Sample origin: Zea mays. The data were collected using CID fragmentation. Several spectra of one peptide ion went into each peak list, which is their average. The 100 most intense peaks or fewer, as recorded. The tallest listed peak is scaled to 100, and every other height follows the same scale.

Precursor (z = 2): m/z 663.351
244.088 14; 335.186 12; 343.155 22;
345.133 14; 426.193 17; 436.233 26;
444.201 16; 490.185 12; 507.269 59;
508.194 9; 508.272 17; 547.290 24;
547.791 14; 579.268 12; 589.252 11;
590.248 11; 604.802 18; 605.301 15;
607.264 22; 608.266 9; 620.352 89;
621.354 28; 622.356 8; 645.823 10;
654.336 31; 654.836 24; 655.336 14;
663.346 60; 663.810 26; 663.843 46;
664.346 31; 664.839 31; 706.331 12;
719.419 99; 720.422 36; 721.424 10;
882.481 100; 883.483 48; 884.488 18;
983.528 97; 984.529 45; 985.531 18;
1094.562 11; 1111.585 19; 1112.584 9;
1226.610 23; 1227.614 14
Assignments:
  335.186 y3+
  436.233 y4+
  507.269 y5+
  620.352 y6+
  719.419 y7+
  882.481 y8+
  983.528 y9+
  1111.585 y10+
  1226.610 y11+
  343.155 b3+
  444.201 b4+
  607.264 b5+
  706.331 b6+
  1094.562 y10-NH3+
  547.290 y10-H2O++
  604.802 y11-H2O++
  426.193 b4-H2O+
  589.252 b5-H2O+
  579.268 a5+
  654.336 p-H2O++
  663.346 p++
  244.088 N(+0.98)Q internal
  345.133 N(+0.98)QT internal
  508.194 N(+0.98)QTY internal
  508.272 y5+ isotope
  547.791 y10-H2O++ isotope
  605.301 y11-H2O++ isotope
  608.266 b5+ isotope
  621.354 y6+ isotope
  622.356 y6+ 2nd isotope
  654.836 p-H2O++ isotope
  655.336 p-H2O++ 2nd isotope
  663.843 p++ isotope
  664.346 p++ 2nd isotope
  664.839 p++ 3rd isotope
  720.422 y7+ isotope
  721.424 y7+ 2nd isotope
  883.483 y8+ isotope
  884.488 y8+ 2nd isotope
  984.529 y9+ isotope
  985.531 y9+ 2nd isotope
  1112.584 y10+ isotope
  1227.614 y11+ isotope
Candidate: VN(+0.98)QTYVIATSTK (firm)
PTMs: deamidation on N2 | Monoisotopic mass: 1324.6874 Da | Bonds covered: 9 of 11 | Stretches of unproven order: S10-K12